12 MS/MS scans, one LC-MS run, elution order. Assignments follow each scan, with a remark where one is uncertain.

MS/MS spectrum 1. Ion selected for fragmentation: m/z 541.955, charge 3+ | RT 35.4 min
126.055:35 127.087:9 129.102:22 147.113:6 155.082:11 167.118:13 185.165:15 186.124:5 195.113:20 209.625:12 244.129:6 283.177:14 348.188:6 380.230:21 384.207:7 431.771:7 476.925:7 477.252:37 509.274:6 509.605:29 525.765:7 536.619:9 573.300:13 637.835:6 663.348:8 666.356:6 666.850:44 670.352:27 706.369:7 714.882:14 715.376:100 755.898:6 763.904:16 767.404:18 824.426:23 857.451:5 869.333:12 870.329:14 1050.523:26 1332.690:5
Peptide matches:
1. PPPPGKPQ(deam)GPPPQGGSK: 99%
Protein: Basic salivary proline-rich protein 2 (PRB2, P02812); Residues whose order the peaks leave open: P4-K6, P7-Q8, P12-Q13, G14-S16
Assignments:
127.087  int(PG-CO)
129.102  y1-H2O
147.113  y1
155.082  int(PG)
167.118  a2
186.124  int(GK)
195.113  b2
283.177  int(PGK)
348.188  y4
380.230  int(PPGK)
384.207  y8(2+)
477.252  y15(3+)
509.274  int(PGKPQ(deam))
509.605  y16(3+)
525.765  y11(2+)
573.300  y6
666.850  y14(2+)
670.352  y7
706.369  y15-H2O(2+)
715.376  y15(2+)
763.904  y16(2+)
767.404  y8
824.426  y9
857.451  b9
1050.523  y11
1332.690  y14

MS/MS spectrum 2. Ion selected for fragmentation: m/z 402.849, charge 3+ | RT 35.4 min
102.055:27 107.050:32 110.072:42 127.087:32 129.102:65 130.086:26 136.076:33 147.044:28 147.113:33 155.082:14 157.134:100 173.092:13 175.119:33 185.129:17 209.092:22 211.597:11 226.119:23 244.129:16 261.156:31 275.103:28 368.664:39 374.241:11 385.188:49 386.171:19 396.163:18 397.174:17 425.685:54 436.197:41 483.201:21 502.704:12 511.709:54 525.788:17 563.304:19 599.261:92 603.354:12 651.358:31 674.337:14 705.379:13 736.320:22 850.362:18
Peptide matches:
1. ALGDGGHYTC(cam)R: 99%
Protein: Alpha-1B-glycoprotein (A1BG, P04217); Location: 270-280; Residues whose order the peaks leave open: A1-L2, T9-C10
Assignments:
110.072  Imm-H
136.076  Imm-Y
157.134  a2
175.119  y1
185.129  b2
368.664  y5(2+)
386.171  b8(2+)
397.174  y6(2+)
425.685  y7(2+)
436.197  y3
483.201  y8(2+)
502.704  y9-H2O(2+)
511.709  y9(2+)
599.261  y4
736.320  y5
850.362  y7

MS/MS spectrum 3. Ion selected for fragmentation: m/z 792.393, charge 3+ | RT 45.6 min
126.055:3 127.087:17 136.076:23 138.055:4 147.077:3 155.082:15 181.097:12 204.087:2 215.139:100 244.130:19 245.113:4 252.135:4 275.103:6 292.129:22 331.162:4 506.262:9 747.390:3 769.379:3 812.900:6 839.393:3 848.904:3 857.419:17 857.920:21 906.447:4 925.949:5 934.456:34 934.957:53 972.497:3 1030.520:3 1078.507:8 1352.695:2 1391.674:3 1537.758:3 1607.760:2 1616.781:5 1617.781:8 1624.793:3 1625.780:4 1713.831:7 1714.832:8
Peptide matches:
1. PGKPQGPPPQGGRPQGPPQ(deam)GQSPQ: 45%
2. PGKPQGPPPQGGRPQGPPQGQ(deam)SPQ: 40%
3. other: 15%
Protein: Salivary acidic proline-rich phosphoprotein 1/2 (PRH1, P02810); Location: 143-166
Assignments for the first candidate:
127.087  a2
147.077  y1
155.082  b2
244.130  y2
252.135  int(GPP)
331.162  y3
839.393  y8
848.904  y17-NH3(2+)
857.419  y17(2+)
857.920  y17(2+)+i
925.949  y19-NH3(2+)
934.456  y19(2+)
934.957  y19(2+)+i
1391.674  y14
1616.781  y16
1617.781  y16+i
1713.831  y17
1714.832  y17+i

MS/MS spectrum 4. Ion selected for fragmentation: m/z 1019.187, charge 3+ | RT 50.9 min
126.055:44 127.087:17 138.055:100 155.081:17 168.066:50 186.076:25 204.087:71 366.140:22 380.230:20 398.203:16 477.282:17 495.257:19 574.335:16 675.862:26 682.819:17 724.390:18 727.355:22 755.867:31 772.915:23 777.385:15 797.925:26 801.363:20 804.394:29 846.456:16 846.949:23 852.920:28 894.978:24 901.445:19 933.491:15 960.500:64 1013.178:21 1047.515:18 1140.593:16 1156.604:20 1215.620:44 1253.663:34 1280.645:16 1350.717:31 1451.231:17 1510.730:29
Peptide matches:
1. GRPQGPPQQGGHQQGPPPPPPGKPQGPPPQG via the M+1 peak: 90%
Protein: Salivary acidic proline-rich phosphoprotein 1/2 (PRH1, P02810); Location: 123-153; Residues whose order the peaks leave open: G1-Q14, P20-K23, P24-G26, P28-G31
Assignments:
380.230  int(PPGK)
398.203  y4
477.282  int(PPPGK)
495.257  y5
574.335  int(PPPPGK)
675.862  y14(2+)
724.390  y15(2+)
727.355  b14(2+)
755.867  b15(2+)
772.915  y16(2+)
777.385  y8
804.394  b16(2+)
852.920  b17(2+)
901.445  b18(2+)
1013.178  precursor-NH3(3+)
1156.604  y12
1253.663  y13
1280.645  b26(2+)
1350.717  y14
1510.730  b15

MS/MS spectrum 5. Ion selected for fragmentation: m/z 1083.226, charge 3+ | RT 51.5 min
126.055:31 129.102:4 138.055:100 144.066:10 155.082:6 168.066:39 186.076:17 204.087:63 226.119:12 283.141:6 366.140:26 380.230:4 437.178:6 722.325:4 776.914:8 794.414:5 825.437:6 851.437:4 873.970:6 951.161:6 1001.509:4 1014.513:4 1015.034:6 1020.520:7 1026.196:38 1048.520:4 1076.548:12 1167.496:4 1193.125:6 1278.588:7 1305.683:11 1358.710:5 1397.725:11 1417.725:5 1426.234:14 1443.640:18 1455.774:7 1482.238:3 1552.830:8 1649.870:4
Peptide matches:
1. GNPQGPSPQGGNKPQGPPPPPGKPQGPPPQGGNK: 90%
Protein: Basic salivary proline-rich protein 1 (PRB1, P04280); Location: 34-67; Residues whose order the peaks leave open: G1-N2, P3-Q4, P6-S7, P8-Q9, G10-K13, P14-G16, P21-K23, P24-Q25, P27-K34
Assignments:
129.102  y1-H2O
283.141  int(PQG)
380.230  int(PPGK)
437.178  b5-NH3
776.914  y16(2+)
794.414  y8
825.437  y17(2+)
851.437  y9
873.970  y18(2+)
1015.034  y21(2+)
1026.196  y32(3+)
1076.548  y11
1193.125  y25(2+)
1305.683  y27(2+)
1358.710  y14
1397.725  y29(2+)
1417.725  y30-NH3(2+)
1426.234  y30(2+)
1455.774  y15
1552.830  y16
1649.870  y17

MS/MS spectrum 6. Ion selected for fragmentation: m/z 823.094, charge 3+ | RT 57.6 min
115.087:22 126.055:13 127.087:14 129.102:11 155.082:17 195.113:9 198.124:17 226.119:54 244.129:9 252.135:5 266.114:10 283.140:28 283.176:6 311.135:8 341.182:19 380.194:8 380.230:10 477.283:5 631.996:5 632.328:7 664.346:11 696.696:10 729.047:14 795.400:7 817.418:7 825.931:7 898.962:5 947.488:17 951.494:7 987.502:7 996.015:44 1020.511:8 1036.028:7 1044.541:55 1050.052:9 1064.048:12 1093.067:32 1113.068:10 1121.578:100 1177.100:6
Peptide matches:
1. PQGPPPPPQGGRPPRPAQGQQ(deam)PPQ: 30%
2. PQGPPPPPQGGRPPRPAQ(deam)GQQPPQ: 25%
3. PQGPPPPPQGGRPPRPAQGQ(deam)QPPQ: 20%
4. PQGPPPPPQ(deam)GGRPPRPAQGQQPPQ: 10%
Protein: Basic salivary proline-rich protein 4 (PRB4, P10163); Location: 287-310
Assignments for the first candidate:
127.087  int(GP-CO)
155.082  int(GP)
195.113  int(PP)
198.124  a2
226.119  b2
244.129  y2
252.135  int(GPP)
266.114  b3-NH3
283.140  b3
341.182  y3
380.194  b4
632.328  b13(2+)
729.047  y21(3+)
817.418  precursor-NH3(3+)
898.962  y17(2+)
947.488  y18(2+)
987.502  y19-NH3(2+)
996.015  y19(2+)
1036.028  y20-NH3(2+)
1044.541  y20(2+)
1064.048  b21(2+)
1093.067  y21(2+)
1113.068  y22-NH3(2+)
1121.578  y22(2+)
1177.100  y23-NH3(2+)

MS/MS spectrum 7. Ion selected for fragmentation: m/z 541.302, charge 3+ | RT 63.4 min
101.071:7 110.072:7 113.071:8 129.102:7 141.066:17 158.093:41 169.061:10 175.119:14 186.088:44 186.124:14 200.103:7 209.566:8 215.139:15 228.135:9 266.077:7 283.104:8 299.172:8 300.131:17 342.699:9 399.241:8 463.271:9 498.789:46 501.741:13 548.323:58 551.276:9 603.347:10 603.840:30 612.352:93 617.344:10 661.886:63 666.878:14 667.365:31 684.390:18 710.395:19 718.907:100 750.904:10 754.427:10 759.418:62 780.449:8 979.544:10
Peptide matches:
1. NANVQVAQLPAQGRR: 99%
Protein: Neutrophil elastase (ELANE, P08246); Location: 130-144; Residues whose order the peaks leave open: P10-R14
Assignments:
101.071  Imm-Q
158.093  a2
169.061  b2-NH3
175.119  y1
186.088  b2
200.103  int(AQ)
228.135  int(VQ)
283.104  b3-NH3
299.172  int(QVA)
300.131  b3
342.699  y6(2+)
399.241  y7(2+)
463.271  y8(2+)
498.789  y9(2+)
548.323  y10(2+)
603.840  y11-NH3(2+)
612.352  y11(2+)
661.886  y12(2+)
667.365  y6-NH3
684.390  y6
710.395  y13-NH3(2+)
718.907  y13(2+)
754.427  y14(2+)
780.449  y7-NH3
979.544  y9-NH3

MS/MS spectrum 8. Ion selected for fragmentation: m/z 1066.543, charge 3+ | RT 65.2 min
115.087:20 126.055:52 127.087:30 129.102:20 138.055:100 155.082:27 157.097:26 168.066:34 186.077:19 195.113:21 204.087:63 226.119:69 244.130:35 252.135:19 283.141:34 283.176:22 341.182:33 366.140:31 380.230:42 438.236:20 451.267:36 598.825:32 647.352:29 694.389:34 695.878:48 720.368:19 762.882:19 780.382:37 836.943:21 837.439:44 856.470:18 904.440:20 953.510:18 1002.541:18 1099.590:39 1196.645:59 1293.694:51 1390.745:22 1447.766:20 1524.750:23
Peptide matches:
1. SPPGKPQGPPPQGGNQPQ(deam)GPPPPPGKPQGPPPQ: 85%
2. other: 15%
Residues whose order the peaks leave open: S1-Q16, P17-Q18, P24-K26, P27-G29, P32-Q33
Assignments:
127.087  int(PG-CO)
155.082  int(PG)
157.097  a2
195.113  int(PP)
226.119  y2-H2O
244.130  y2
252.135  int(PPG)
283.141  int(PQG)
283.176  int(PGK)
341.182  y3
380.230  int(PPGK)
438.236  y4
598.825  y12(2+)
647.352  y13(2+)
695.878  y14(2+)
720.368  y7
762.882  b16(2+)
837.439  y17(2+)
904.440  b19(2+)
1002.541  y10
1099.590  y11
1196.645  y12
1293.694  y13
1390.745  y14
1447.766  y15
1524.750  b16

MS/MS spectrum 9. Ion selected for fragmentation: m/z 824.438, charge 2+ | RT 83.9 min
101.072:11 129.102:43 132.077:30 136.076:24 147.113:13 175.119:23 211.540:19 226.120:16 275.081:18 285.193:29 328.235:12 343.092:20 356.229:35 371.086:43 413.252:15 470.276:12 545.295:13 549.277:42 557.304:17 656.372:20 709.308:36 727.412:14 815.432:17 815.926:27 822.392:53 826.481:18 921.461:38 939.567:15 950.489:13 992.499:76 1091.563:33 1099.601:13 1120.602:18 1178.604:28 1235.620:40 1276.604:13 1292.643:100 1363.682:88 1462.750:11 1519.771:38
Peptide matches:
1. KGVAGGSVAVLC(cam)PYNR: 99%
Protein: Polymeric immunoglobulin receptor (PIGR, P01833); Location: 360-375; Residues whose order the peaks leave open: P13-N15
Assignments:
136.076  Imm-Y
175.119  y1
285.193  b3
328.235  a4
356.229  b4
413.252  b5
470.276  b6
549.277  y4
557.304  b7
656.372  b8
709.308  y5
727.412  b9
815.432  precursor-H2O(2+)
815.926  precursor-NH3(2+)
822.392  y6
826.481  b10
921.461  y7
939.567  b11
992.499  y8
1091.563  y9
1099.601  b12
1178.604  y10
1235.620  y11
1292.643  y12
1363.682  y13
1462.750  y14
1519.771  y15

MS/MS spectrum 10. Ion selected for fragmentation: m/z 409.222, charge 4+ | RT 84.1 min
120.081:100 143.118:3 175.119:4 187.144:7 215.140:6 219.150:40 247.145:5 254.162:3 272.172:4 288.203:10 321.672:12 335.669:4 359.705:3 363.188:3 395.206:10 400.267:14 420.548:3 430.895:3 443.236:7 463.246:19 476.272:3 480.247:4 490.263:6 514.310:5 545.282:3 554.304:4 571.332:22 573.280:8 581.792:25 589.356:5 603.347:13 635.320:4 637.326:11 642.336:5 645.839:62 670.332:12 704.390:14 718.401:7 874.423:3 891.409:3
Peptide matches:
1. FVPPRDGFFGNPRK: 90%
Residues whose order the peaks leave open: F1-V2, P4-F8, P12-K14
Assignments:
120.081  Imm-F
219.150  a2
247.145  b2
254.162  int(PR)
359.705  y6(2+)
400.267  y3
430.895  y11(3+)
463.246  y12(3+)
514.310  y4
554.304  y5-NH3
571.332  y5
573.280  int(PRDGF)
637.326  y11-NH3(2+)
645.839  y11(2+)
670.332  int(PPRDGF)
718.401  y6

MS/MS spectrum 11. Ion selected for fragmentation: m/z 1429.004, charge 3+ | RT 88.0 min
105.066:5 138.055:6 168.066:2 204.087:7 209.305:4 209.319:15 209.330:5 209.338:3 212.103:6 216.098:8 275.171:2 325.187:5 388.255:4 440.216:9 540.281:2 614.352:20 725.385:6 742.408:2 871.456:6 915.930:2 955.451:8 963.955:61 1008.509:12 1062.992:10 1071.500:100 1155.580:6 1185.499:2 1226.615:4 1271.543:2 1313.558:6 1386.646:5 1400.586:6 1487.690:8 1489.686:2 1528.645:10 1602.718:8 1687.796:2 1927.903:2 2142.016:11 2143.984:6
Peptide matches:
1. VGGVN(deam)YFFDVEVGRTIC(cam)TKSQPNLDTC(cam)AFHEQPELQK: 40%
2. VGGVNYFFDVEVGRTIC(cam)TKSQPNLDTC(cam)AFHEQPELQK via the M+1 peak: 25%
3. VGGVNYFFDVEVGRTIC(cam)TKSQ(deam)PNLDTC(cam)AFHEQPELQK: 10%
4. VGGVNYFFDVEVGRTIC(cam)TKSQPN(deam)LDTC(cam)AFHEQPELQK: 5%
Protein: Cystatin-SN (CST1, P01037); Location: 78-114
Assignments for the first candidate:
212.103  int(PN)
216.098  int(SQ)
275.171  y2
325.187  int(PNL)
388.255  y3
440.216  int(PNLD)
614.352  y5
725.385  y6-NH3
742.408  y6
871.456  y7
963.955  y16(2+)
1008.509  y8
1062.992  y18-NH3(2+)
1071.500  y18(2+)
1155.580  y9
1226.615  y10
1386.646  y11
1487.690  y12
1602.718  y13

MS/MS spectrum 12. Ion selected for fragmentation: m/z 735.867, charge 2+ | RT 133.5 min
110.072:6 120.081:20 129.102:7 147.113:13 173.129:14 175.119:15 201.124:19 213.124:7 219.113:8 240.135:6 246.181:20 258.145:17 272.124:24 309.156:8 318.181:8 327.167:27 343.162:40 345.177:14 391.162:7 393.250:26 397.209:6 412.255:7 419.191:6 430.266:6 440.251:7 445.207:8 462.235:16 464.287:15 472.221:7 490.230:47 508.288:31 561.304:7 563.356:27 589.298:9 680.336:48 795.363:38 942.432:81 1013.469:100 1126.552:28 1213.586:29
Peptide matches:
1. SGLSLAFDGDSFVR: 99%
Protein: IgGFc-binding protein (FCGBP, Q9Y6R7); Residues whose order the peaks leave open: S1-L3, G9-D10, S11-V13
Assignments:
120.081  Imm-F
173.129  int(LS-CO)
175.119  y1
201.124  int(LS)
219.113  int(AF)
240.135  b3-H2O
258.145  b3
327.167  b4-H2O
345.177  b4
391.162  int(AFDG)
440.251  b5-H2O
508.288  y4
680.336  y6
795.363  y7
942.432  y8
1013.469  y9
1126.552  y10
1213.586  y11

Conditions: Sample source (organism): Homo sapiens. Sample conditions: material: stimulated saliva; extract: LysC and trypsin digest; method: nano-LC C18 reversed phase, Q Exactive HF, top12 DDA HCD. Fragmentation used: HCD.